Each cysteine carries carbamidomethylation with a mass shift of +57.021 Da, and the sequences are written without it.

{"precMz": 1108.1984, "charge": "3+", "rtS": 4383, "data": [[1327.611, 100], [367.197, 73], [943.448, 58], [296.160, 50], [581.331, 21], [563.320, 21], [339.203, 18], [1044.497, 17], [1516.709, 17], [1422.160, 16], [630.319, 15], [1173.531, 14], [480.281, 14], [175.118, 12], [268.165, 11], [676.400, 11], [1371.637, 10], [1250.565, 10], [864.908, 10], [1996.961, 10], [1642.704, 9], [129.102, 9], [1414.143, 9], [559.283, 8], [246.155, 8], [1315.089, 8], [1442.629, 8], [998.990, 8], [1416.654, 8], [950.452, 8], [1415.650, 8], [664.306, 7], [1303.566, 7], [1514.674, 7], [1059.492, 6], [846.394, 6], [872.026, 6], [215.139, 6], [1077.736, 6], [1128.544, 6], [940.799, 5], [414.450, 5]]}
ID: [-17.0265]-QLAALTLEDEEEVKKEADPGETPSEAPSEAR
Probability: 0.99
PTMs: cyclisation to pyroglutamate on the N-terminus
Theoretical neutral mass: 3321.5736 Da
Explained intensity: 81%
Bond coverage: 18 of 30
Source protein: 1-phosphatidylinositol 4,5-bisphosphate phosphodiesterase beta-1 (PLCB1, Q9NQ66)
Precursor neutral mass: 3321.573 Da
Ion assignments:
175.118 y1
215.139 internal-LT
246.155 y2
268.165 a3
296.160 b3
339.203 a4
367.197 b4
480.281 b5
559.283 y5
563.320 b6-H2O
581.331 b6
630.319 y6
664.306 y13++
676.400 b7-H2O
846.394 y8
943.448 y9
1044.497 y10
1128.544 y21++
1173.531 y11
1250.565 y23++
1315.089 y24++
1327.611 y13
1371.637 y25++
1422.160 y26++
1442.629 y14
1642.704 y16

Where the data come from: The sample was taken from Homo sapiens. Sample details: clinical group: histologically normal; time: adult; material: frontal cortex; extract: basic reversed-phase peptide fractionation; method: basic reversed-phase fractionation, LTQ Orbitrap Elite; fraction: 11. Digestion: trypsin. Fragmentation | HCD.